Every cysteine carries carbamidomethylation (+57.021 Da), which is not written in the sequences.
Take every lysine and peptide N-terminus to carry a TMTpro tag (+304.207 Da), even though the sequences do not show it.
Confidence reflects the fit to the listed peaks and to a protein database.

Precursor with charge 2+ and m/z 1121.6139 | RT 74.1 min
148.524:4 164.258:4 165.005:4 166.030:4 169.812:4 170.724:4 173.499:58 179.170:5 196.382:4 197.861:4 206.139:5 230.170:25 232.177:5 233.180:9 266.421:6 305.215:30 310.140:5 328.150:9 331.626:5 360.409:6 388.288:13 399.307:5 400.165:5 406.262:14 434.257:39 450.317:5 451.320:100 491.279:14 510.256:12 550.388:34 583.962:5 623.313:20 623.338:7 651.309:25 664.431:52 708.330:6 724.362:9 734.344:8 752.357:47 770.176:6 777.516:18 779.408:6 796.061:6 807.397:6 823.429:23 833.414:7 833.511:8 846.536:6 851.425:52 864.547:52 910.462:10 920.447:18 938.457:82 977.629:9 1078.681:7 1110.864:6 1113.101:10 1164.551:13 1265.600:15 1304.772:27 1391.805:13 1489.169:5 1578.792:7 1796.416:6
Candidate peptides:
1) EGCTVSPETISLNVK (prob. 0.99)
Molecular formula: C84[13C]14H166N20[15N]4O32S
Precursor mass error: -1.8 ppm
Explained intensity: 74%
Cleavages seen: 13 of 14
Protein: Dynamin-like GTPase OPA1, mitochondrial (Opa1, Q2TA68)
Residues: 373-387
Species: Rattus norvegicus
Precursor neutral mass: 2241.213 Da
Order not shown by the fragments: P7-E8
Fragment ions: 305.215 [tag ion], 310.140 [int(PET-H2O)], 328.150 [int(PET)], 406.262 [a1], 434.257 [b1], 451.320 [y1], 491.279 [b2], 550.388 [y2], 623.313 [a3], 651.309 [b3], 664.431 [y3], 724.362 [a4], 734.344 [b4-H2O], 752.357 [b4], 777.516 [y4], 823.429 [a5], 833.414 [b5-H2O], 846.536 [y5-H2O], 851.425 [b5], 864.547 [y5], 910.462 [a6], 920.447 [b6-H2O], 938.457 [b6], 977.629 [y6], 1078.681 [y7], 1113.101 [precursor-NH3^2], 1164.551 [b8], 1265.600 [b9], 1304.772 [y9], 1391.805 [y10], 1578.792 [b12]

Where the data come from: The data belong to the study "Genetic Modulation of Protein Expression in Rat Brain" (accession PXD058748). Organism of origin: Rattus norvegicus. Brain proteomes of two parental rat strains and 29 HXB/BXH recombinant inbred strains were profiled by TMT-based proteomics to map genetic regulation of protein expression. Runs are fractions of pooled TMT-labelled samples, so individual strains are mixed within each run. Conditions of this sample: material: whole brain. Proteins were cut into peptides with trypsin. Acquisition details: instrument Orbitrap Fusion, fragmentation HCD.